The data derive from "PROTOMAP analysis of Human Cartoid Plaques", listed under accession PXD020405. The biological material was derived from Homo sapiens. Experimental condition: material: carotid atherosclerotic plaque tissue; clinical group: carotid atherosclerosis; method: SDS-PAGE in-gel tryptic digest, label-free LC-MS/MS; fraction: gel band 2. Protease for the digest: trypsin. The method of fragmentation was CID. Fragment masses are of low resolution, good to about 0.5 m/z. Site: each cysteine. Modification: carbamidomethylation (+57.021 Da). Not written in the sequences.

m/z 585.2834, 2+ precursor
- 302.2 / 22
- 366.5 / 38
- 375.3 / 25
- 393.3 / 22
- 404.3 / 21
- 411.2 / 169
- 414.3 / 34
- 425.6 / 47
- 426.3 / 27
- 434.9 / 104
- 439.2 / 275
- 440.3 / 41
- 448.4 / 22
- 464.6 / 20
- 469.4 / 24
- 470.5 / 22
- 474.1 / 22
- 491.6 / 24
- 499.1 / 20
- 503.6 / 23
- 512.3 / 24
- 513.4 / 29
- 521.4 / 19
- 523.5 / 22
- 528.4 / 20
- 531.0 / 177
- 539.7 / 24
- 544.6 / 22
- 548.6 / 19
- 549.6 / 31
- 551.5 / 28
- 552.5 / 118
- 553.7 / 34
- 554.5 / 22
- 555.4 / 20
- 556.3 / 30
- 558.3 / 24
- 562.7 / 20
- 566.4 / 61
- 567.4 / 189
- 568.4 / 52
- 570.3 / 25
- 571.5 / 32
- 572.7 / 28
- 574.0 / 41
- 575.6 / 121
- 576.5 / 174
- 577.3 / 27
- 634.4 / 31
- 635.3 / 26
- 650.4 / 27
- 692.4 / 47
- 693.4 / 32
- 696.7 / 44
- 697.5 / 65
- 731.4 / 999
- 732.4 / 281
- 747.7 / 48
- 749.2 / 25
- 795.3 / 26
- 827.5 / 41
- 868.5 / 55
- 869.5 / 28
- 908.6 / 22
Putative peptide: [Formyl]-CLHPCVISR (90%)
Precursor error: +3.5 ppm
Share of listed intensity explained: 53%
Bond coverage: 5 of 8
Stretches of unproven order: C1-L2, C5-V6, S8-R9
Labelled peaks: {"375.3": "y3", "634.4": "y5", "731.4": "y6", "868.5": "y7", "434.9": "y7 2+", "302.2": "b2", "439.2": "b3", "795.3": "b6", "908.6": "b7", "411.2": "a3", "576.5": "precursor-H2O 2+", "440.3": "b3 13C", "732.4": "y6 13C", "869.5": "y7 13C"}